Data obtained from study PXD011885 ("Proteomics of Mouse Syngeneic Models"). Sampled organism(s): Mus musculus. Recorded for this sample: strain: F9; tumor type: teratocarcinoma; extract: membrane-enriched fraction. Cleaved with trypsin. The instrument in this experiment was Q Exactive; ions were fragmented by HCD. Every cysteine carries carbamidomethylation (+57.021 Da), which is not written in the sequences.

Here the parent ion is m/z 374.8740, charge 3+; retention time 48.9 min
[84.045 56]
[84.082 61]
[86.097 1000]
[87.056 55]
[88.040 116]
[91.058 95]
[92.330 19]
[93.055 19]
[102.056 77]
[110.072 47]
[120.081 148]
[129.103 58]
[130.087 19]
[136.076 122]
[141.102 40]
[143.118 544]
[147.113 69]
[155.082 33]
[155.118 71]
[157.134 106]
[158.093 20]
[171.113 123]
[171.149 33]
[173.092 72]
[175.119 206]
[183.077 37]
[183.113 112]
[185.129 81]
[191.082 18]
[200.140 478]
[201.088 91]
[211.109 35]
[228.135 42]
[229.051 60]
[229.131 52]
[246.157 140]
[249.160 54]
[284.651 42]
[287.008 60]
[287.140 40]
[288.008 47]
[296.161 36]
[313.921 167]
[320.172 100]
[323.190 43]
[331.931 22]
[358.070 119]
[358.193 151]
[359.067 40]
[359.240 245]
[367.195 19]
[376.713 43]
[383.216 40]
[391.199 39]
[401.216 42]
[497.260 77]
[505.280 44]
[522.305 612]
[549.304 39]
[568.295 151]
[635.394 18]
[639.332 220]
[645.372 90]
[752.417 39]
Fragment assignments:
| m/z | ion |
|---|---|
| 84.045 | imm(E-H2O) |
| 86.097 | imm(L/I) |
| 87.056 | imm(N) |
| 102.056 | imm(E) |
| 110.072 | imm(H) |
| 143.118 | a2 |
| 157.134 | internal-AL-CO |
| 158.093 | y1-NH3 |
| 171.113 | b2 |
| 173.092 | internal-EA-CO |
| 175.119 | y1 |
| 183.077 | internal-EA-H2O |
| 185.129 | internal-AL |
| 201.088 | internal-EA |
| 229.131 | y2-NH3 |
| 246.157 | y2 |
| 284.651 | y5 2+ |
| 320.172 | y6 2+ |
| 376.713 | y7 2+ |
| 383.216 | y3 |
| 497.260 | y4 |
| 568.295 | y5 |
| 639.332 | y6 |
| 752.417 | y7 |
Proposed peptide: GLEALAANHAR, secure, 99%
Formula: C47H79N17O15
Calculated monoisotopic mass: 1121.5942 Da
Precursor mass error: +5.3 ppm
Intensity explained: 49%
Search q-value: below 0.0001
From protein: Tyrosine--tRNA ligase, mitochondrial (Yars2, Q8BYL4)
Location: 142-152
Protein's organism: Mus musculus
Residues the ladder does not order: G1-L2, E3-A4